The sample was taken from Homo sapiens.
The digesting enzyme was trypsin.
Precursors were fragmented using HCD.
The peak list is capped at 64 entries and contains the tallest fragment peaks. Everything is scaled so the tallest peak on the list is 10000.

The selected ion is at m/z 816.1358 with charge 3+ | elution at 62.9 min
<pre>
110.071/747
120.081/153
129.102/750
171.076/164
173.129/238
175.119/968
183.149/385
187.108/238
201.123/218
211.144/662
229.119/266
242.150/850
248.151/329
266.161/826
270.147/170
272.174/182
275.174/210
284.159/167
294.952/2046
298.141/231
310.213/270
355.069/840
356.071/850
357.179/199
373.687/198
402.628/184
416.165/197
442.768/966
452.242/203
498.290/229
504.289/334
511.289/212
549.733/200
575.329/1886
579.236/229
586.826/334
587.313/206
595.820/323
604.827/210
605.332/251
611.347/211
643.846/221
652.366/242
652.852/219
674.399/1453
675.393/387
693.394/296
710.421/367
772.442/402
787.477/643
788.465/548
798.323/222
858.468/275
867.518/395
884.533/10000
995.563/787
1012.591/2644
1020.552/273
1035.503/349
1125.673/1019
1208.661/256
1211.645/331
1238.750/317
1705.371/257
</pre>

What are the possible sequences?
  HKWIQIDVTSLLQPLVASNKR (prob. 99%)

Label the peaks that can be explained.
y8	884.533
y9	1012.591
y5	575.329
y6	674.399
y10	1125.673
y1	175.119
y8^2	442.768
internal IQ	242.150
b2	266.161
y9-17	995.563
imm H	110.071
internal PL	211.144
y7	787.477
b6-18	788.465
y8-17	867.518
internal PL-28	183.149
y4	504.289
b2-18	248.151
b10-18^2	595.820
y11	1238.750
b5	693.394
b8	1020.552
internal PLV	310.213
internal ID	229.119
b10	1208.661
b10^2+i	605.332
b11-18^2	652.366
internal VT-28	173.129
y9-17^2	498.290
b11-17^2	652.852
internal VT	201.123
b10^2	604.827
b3	452.242
internal QID	357.179

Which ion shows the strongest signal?
The ion at m/z 884.533 is y8, corresponding to the last 8 residues (PLVASNKR), charge 1+.

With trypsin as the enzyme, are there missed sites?
It contains 2, located after K2 and K20.

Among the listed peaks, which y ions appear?
y1, y4, y5, y6, y7, y8, y9, y10 and y11.

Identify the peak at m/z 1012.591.
Peak at m/z 1012.591, assigned y9: the last 9 residues (QPLVASNKR), charge 1+.